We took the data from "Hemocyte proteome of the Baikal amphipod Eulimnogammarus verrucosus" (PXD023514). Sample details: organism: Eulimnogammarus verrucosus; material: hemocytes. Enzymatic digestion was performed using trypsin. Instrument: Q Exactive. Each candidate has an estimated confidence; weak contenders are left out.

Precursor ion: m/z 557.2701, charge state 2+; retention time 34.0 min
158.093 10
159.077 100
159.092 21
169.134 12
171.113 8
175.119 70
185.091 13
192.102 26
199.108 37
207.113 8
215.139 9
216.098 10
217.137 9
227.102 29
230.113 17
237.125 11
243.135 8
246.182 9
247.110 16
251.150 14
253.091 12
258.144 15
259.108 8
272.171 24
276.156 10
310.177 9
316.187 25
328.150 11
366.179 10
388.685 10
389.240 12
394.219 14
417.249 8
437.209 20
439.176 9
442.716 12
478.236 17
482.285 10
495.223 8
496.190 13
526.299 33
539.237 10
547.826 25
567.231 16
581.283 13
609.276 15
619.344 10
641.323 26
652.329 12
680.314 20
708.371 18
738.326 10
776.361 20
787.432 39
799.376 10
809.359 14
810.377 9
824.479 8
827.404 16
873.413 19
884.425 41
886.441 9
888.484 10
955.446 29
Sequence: SAAGWDHIEK (high)
Theoretical neutral mass: 1112.5251 Da | Precursor error: +0.5 ppm | Matched intensity: 32% | Cleavages seen: 7 of 9 | Precursor neutral mass: 1112.526 Da
Fragment assignments: 159.08 b2 | 159.09 imm W | 230.11 b3 | 258.14 y2-18 | 276.16 y2 | 366.18 internal-DHI | 389.24 y3 | 442.72 y7^2 | 478.24 y8^2 | 495.22 internal-DHIE | 496.19 internal-GWDH | 526.30 y4 | 641.32 y5 | 810.38 y6-17 | 827.40 y6 | 884.43 y7